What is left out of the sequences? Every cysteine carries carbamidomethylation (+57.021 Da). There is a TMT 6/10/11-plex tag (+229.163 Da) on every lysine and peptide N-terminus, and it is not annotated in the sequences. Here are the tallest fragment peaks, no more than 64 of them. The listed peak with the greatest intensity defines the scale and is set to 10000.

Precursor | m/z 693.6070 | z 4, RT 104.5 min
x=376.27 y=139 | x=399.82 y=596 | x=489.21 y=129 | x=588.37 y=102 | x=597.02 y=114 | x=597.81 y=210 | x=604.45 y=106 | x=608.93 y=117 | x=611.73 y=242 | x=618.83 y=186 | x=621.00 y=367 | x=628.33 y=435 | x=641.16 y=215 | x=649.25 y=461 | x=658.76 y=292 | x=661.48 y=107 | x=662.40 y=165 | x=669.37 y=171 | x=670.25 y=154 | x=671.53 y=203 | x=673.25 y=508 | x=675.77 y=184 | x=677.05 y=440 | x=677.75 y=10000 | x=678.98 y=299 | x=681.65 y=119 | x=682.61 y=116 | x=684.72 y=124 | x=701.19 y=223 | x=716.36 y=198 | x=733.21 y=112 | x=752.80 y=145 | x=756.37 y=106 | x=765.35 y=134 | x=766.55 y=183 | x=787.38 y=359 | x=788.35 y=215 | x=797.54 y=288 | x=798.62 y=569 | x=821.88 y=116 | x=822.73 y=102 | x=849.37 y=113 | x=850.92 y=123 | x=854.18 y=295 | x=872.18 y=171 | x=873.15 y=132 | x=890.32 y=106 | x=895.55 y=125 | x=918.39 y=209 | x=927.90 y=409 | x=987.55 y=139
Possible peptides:
* GTEAAGAMFLEAIPM(+15.99)SIPPEVK plus a calcium ion in place of two protons (+37.947 Da), site not determined (25%)
* GTEAAGAMFLEAIP(+15.99)MSIPPEVK with a calcium ion in place of two protons (+37.947 Da); the site is not settled (5%)
* GTEAAGAM(+15.99)FLEAIPMSIPPEVK and a calcium ion in place of two protons (+37.947 Da), position not fixed by the fragments (5%)
Precursor neutral mass: 2770.399 Da
Fragment assignments (best match): y(5)^2 at 399.82; y(12)^2 at 797.54; y(13)^2 at 854.18; b(7) at 787.38; b(8) at 918.39; b(11)^2 at 673.25

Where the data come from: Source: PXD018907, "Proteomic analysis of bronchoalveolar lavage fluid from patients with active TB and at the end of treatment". Organism: Homo sapiens. Experimental condition: material: bronchoalveolar lavage fluid supernatant; mixed groups: active TB pretreatment and end of treatment in one TMT set; extract: albumin and IgG depleted, C18 StageTip fractionated peptides; fraction: fraction 7. Proteolytic enzyme: trypsin. Fragmentation: CID; instrument: Orbitrap Fusion Lumos. Fragment tolerance: 0.5 m/z.